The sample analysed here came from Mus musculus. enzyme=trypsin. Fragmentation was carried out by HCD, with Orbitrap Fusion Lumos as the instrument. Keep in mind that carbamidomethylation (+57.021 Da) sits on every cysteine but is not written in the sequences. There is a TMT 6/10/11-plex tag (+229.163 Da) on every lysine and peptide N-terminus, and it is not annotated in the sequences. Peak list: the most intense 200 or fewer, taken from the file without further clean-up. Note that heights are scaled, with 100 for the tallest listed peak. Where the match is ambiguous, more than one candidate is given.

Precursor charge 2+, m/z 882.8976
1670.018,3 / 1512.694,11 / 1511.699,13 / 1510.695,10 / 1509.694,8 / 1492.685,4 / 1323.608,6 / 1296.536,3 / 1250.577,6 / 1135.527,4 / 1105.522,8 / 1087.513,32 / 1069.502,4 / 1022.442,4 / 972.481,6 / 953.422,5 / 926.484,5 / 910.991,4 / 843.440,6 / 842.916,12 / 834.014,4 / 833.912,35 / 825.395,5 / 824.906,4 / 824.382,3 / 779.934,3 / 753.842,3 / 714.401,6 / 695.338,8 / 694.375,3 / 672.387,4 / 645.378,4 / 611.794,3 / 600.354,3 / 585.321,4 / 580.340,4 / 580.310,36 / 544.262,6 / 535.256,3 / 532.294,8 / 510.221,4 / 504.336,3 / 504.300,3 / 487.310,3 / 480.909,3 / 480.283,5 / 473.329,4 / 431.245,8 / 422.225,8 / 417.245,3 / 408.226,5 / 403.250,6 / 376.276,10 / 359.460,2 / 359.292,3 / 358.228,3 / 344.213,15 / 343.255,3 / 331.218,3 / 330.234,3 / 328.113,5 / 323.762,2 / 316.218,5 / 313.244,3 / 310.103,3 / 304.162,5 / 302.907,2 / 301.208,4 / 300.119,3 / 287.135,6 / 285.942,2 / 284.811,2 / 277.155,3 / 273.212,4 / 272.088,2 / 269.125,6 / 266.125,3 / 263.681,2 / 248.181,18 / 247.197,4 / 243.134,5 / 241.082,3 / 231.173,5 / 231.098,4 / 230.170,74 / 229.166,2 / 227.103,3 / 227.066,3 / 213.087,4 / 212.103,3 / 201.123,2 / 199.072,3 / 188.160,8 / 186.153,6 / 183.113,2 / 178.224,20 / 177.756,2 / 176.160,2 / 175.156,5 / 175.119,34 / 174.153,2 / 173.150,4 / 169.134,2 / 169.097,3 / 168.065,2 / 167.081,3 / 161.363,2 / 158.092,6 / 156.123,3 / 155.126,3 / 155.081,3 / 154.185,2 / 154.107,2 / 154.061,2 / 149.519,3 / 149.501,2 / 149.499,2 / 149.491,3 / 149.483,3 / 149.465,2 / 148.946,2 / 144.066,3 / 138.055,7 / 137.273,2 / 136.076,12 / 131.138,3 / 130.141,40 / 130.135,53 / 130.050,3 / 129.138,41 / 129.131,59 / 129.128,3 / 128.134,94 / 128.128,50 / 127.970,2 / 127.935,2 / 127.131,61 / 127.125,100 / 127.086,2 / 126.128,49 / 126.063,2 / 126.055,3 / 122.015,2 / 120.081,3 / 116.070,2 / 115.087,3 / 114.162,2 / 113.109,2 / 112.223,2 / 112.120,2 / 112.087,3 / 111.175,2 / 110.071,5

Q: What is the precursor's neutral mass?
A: The calculation (m/z − 1.00728) × 2 returns 1763.781 Da.

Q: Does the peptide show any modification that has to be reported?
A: Yep: phosphorylation on S5.

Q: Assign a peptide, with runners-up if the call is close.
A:
1) NSTLS(ph)EEDYIER	very strong, 99%

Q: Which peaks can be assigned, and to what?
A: 127.125 -> reporter, 128.134 -> reporter, 230.170 -> intact tag, 127.131 -> reporter, 129.131 -> reporter, 130.135 -> reporter, 128.128 -> reporter, 126.128 -> reporter, 129.138 -> reporter, 130.141 -> reporter, 580.310 -> y_4, 833.912 -> precursor-H3PO4++, 175.119 -> y_1, 1087.513 -> b_8-H3PO4, 344.213 -> b_1, 136.076 -> imm. Y, 532.294 -> b_3, 431.245 -> b_2, 695.338 -> y_5, 1250.577 -> b_9-H3PO4, 843.440 -> b_6-H3PO4, 714.401 -> b_5-H3PO4, 972.481 -> b_7-H3PO4, 403.250 -> a_2, 287.135 -> y_2-NH3, 158.092 -> y_1-NH3, 1323.608 -> y_11-H3PO4, 304.162 -> y_2, 953.422 -> y_7, 231.173 -> intact tag iso1, 316.218 -> a_1, 243.134 -> int IE, 645.378 -> b_4, 1022.442 -> y_8-H3PO4, 1135.527 -> y_9-H3PO4, 824.382 -> y_6, 129.128 -> reporter, 131.138 -> reporter, 504.300 -> a_3, 112.087 -> imm. R-NH3, 277.155 -> int YI, 417.245 -> y_3

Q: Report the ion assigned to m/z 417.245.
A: The peak at m/z 417.245 is the ion y_3, which here means the last 3 residues (IER), charge 1+.

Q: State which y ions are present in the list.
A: y1, y2, y3, y4, y5, y6 and y7.

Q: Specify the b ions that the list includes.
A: b1, b2, b3 and b4.